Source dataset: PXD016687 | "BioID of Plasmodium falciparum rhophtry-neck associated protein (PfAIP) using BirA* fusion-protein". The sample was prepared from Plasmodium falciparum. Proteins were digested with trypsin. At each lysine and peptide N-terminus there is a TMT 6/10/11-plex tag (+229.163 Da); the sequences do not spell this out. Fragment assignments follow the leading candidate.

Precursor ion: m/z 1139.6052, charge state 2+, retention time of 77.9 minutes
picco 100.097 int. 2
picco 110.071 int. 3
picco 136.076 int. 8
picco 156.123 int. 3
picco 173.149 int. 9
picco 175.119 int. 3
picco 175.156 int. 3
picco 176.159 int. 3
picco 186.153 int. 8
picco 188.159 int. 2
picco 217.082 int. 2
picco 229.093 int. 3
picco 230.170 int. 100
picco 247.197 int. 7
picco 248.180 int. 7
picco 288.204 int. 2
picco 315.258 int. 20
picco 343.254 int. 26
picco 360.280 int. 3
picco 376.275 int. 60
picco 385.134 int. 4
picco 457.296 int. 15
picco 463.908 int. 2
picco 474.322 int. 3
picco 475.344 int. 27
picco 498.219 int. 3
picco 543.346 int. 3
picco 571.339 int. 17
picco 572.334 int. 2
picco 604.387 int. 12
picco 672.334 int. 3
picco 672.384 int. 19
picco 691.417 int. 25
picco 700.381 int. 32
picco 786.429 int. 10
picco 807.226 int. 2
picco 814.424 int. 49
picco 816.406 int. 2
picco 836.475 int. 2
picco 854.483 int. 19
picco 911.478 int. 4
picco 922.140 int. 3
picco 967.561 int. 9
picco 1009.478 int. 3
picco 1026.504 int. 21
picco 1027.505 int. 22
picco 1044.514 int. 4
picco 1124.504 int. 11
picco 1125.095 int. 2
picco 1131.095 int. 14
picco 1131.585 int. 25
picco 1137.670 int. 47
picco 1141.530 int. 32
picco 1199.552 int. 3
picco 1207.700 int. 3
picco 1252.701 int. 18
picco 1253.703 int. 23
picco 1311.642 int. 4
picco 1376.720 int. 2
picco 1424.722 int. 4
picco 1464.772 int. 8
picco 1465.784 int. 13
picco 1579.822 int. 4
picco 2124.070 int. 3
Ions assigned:
230.170  tag ion
376.275  y1+
814.424  b5+
1137.670  y8+
700.381  b4+
1141.530  b8+
475.344  y2+
343.254  b1+
691.417  y4+
1253.703  y9+ M+1
1027.505  b7+ M+1
1026.504  b7+
315.258  a1+
854.483  y5+
672.384  a4+
1252.701  y9+
571.339  b3+
457.296  b2+
1131.095  precursor-NH3++
1465.784  y11+ M+1
604.387  y3+
1124.504  b8-NH3+
786.429  a5+
967.561  y6+
1464.772  y11+
136.076  Imm-Y
911.478  b6+
1311.642  b10+
385.134  internal-PDN(+0.98)G
1424.722  b11+
543.346  a3+
1009.478  b7-NH3+
229.093  internal-NN
498.219  internal-PDN(+0.98)GI
836.475  y5-H2O+
217.082  internal-SE
Suggested sequence: LNNENPDN(+0.98)GIIYSEVK (firm, 99%)
Modified residues: deamidation on N8
Chemical formula: C94[13C]8H162N22[15N]2O34
Theoretical neutral mass: 2277.1894 Da
Intensity explained: 85%
Protein match: Uncharacterized protein (PF3D7_0515400, C0H4E0)
Protein positions: 617-632
Organism: Plasmodium falciparum
Measured neutral mass: 2277.196 Da
Stretches of unproven order: G9-I10